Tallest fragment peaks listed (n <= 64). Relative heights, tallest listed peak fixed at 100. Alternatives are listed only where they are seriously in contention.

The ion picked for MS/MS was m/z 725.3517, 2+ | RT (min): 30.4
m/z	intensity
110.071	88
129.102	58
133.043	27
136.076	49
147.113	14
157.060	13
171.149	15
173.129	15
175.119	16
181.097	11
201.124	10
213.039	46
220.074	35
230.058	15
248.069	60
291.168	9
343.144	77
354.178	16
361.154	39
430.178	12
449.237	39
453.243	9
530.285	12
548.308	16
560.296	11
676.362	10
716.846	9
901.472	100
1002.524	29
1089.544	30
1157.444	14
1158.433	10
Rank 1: C[Carbamidomethyl]SLSTPQQVGTSGK (99%)
Calculated monoisotopic mass: 1448.6929 Da
Precursor error: -2.8 ppm
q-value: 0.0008
Protein: Sulfotransferase domain-containing protein (DPMN_154542, A0A9D4J975)
Location: 231-244
Species: Dreissena polymorpha
Order taken from the database: C1-S2, P6-Q7, G10-T11, S12-G13
Assigned peaks:
110.071	88	unknown
129.102	58	y1-H2O
133.043	27	a1
136.076	49	unknown
147.113	14	y1
157.060	13	unknown
171.149	15	unknown
173.129	15	int. SL-CO
175.119	16	unknown
181.097	11	unknown
201.124	10	int. SL
213.039	46	unknown
220.074	35	a2
230.058	15	b2-H2O
248.069	60	b2
291.168	9	y3
343.144	77	b3-H2O
354.178	16	int. PQQ
361.154	39	b3
430.178	12	b4-H2O
449.237	39	y5
453.243	9	int. PQQV
530.285	12	unknown
548.308	16	y6
560.296	11	unknown
676.362	10	y7
716.846	9	prec-NH3++
901.472	100	y9
1002.524	29	y10
1089.544	30	y11
1157.444	14	unknown
1158.433	10	unknown

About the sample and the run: The specimen is from Dreissena polymorpha. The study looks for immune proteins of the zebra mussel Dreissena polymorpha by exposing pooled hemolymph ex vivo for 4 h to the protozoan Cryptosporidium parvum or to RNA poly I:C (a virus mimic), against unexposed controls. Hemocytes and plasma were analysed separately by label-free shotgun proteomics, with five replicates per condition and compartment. Protease: trypsin. Acquisition was done on Q Exactive HF.